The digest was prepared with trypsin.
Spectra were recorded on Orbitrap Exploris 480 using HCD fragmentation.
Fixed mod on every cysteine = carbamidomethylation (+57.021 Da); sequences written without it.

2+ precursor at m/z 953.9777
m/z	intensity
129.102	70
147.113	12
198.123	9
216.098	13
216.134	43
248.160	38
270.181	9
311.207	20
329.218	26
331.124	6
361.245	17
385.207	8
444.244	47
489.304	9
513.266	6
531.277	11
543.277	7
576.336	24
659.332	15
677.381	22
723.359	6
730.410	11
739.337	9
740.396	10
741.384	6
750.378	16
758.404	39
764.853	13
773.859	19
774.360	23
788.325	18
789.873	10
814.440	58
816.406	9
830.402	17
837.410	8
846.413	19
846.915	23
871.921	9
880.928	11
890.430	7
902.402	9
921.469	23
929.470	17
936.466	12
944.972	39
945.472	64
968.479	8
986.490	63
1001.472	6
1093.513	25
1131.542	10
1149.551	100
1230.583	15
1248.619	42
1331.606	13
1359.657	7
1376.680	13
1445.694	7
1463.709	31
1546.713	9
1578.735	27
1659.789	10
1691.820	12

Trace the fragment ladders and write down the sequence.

The precursor m/z of 953.9777 at charge 2+ translates to a neutral mass of 1905.941 Da.

y ions: C-terminus first, starting mass water plus a proton (19.018):
y1 147.113: +128.095 = K
y2 248.160: +101.047 = T
y3 361.245: +113.085 = L/I
y4 489.304: +128.059 = Q
y5 576.336: +87.032 = S
y6 677.381: +101.045 = T
y7 814.440: +137.059 = H
y8 929.470: +115.030 = D
y9 986.490: +57.020 = G
y10 1149.551: +163.061 = Y
y11 1248.619: +99.068 = V
y12 1376.680: +128.061 = Q
y13 1463.709: +87.029 = S
y14 1578.735: +115.026 = D
y15 1691.820: +113.085 = L/I
Gap between the last y ion and the whole peptide (MH+): 215.13 = a mass that would fit K + S

b ladder as read from the N-terminus, with a proton (1.007) as the base:
b2 216.134: +215.127 = a mass that would fit K + S
b3 329.218: +113.084 = L/I
b4 444.244: +115.026 = D
b5 531.277: +87.033 = S
b6 659.332: +128.055 = Q
b7 758.404: +99.072 = V
b8 921.469: +163.065 = Y
b10 1093.513: +172.044 = a mass that would fit D + G
b11 1230.583: +137.070 = H
b? 1546.713: +316.130 = a mass that would fit C(+57.02) + R
b? 1659.789: +113.076 = L/I
Remainder from the last b ion to MH+ minus water: 229.15 = a mass that would fit K + T

Putting the steps together: (215.127 Da)LDSQVYGDHTSQLTK. This is not a full sequence. L is written for L/I.

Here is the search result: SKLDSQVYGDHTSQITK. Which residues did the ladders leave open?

Gap 215.127 -> SK (215.127)
The whole peptide comes to 1905.943 Da, against 1905.941 measured.

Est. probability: 99%
Labelled peaks: 129.102 is y1-H2O+, 147.113 is y1+, 198.123 is b2-H2O+, 216.098 is int SQ, 216.134 is b2+, 248.160 is y2+, 311.207 is b3-H2O+, 329.218 is b3+, 331.124 is int DSQ, 361.245 is y3+, 444.244 is b4+, 489.304 is y4+, 513.266 is b5-H2O+, 531.277 is b5+, 576.336 is y5+, 659.332 is b6+, 677.381 is y6+, 723.359 is y13-H2O++, 730.410 is a7+, 740.396 is b7-H2O+, 758.404 is b7+, 764.853 is b14-H2O++, 773.859 is b14++, 774.360 is b14++ iso1, 789.873 is y14++, 814.440 is y7+, 830.402 is b15++, 837.410 is y15-H2O++, 846.413 is y15++, 846.915 is y15++ iso1, 871.921 is b16-H2O++, 880.928 is b16++, 921.469 is b8+, 929.470 is y8+, 944.972 is precursor-H2O++, 945.472 is precursor-NH3++, 968.479 is y9-H2O+, 986.490 is y9+, 1093.513 is b10+, 1131.542 is y10-H2O+, 1149.551 is y10+, 1230.583 is b11+, 1248.619 is y11+, 1359.657 is y12-NH3+, 1376.680 is y12+, 1445.694 is y13-H2O+, 1463.709 is y13+, 1546.713 is b14+, 1578.735 is y14+, 1659.789 is b15+, 1691.820 is y15+